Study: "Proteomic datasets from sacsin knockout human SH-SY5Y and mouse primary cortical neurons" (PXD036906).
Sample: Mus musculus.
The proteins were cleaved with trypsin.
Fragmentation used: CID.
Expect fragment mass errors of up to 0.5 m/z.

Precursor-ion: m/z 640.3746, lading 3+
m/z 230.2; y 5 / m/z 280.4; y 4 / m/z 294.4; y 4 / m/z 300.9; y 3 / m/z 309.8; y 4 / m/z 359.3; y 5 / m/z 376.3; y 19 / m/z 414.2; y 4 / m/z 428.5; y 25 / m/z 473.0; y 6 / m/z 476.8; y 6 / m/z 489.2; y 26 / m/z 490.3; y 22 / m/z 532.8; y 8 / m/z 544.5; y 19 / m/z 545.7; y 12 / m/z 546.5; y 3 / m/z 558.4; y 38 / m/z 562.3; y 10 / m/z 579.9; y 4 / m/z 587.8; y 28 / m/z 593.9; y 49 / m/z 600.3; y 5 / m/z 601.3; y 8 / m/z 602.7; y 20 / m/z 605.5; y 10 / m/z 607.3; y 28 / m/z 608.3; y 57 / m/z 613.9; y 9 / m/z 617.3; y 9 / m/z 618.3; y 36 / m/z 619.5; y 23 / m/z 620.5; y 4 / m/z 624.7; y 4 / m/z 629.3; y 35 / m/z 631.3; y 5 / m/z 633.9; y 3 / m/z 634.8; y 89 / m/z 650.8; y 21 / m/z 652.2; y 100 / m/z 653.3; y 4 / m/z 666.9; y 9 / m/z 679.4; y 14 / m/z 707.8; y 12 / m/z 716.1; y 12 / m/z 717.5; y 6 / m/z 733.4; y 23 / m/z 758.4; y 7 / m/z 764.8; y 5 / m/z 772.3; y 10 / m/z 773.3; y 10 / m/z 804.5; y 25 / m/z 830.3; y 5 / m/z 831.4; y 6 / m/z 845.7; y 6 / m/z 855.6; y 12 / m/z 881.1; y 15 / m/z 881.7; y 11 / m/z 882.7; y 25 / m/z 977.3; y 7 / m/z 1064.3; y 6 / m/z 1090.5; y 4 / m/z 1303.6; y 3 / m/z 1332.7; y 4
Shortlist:
#1 (tmt)-K(tmt)PGNPYANGWK(tmt) (99%)
Modifications: a TMT 6/10/11-plex tag on the N-terminus, a TMT 6/10/11-plex tag on K1 and a TMT 6/10/11-plex tag on K11 | Elemental formula: C81[13C]12H142N19[15N]3O21 | Monoisotopic mass: 1918.1034 Da | Mass error: -0.7 ppm | Share of listed intensity explained: 46% | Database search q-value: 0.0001 | Taxon: Mus musculus | Measured neutral mass: 1918.102 Da | Order not fixed by the main ion series: G3-N4
Fragment ions: 376.3 -> y1 +K(tmt); 562.3 -> y2 +W; 619.5 -> y3 +G; 733.4 -> y4 +N; 804.5 -> y5 +A; 532.8 -> y7++ +PY; 618.3 -> y9++ +GN; 1332.7 -> y10 +P; 666.9 -> y10++; 294.4 -> b1++ +(tmt)-K(tmt); 855.6 -> b4 +PGN; 428.5 -> b4++; 476.8 -> b5++ +P; 558.4 -> b6++ +Y; 593.9 -> b7++ +A; 650.8 -> b8++ +N; 679.4 -> b9++ +G; 772.3 -> b10++ +W; 359.3 -> y1-NH3; 544.5 -> y2-H2O; 601.3 -> y3-H2O; 634.8 -> parent-H2O+++; 620.5 -> y3 iso1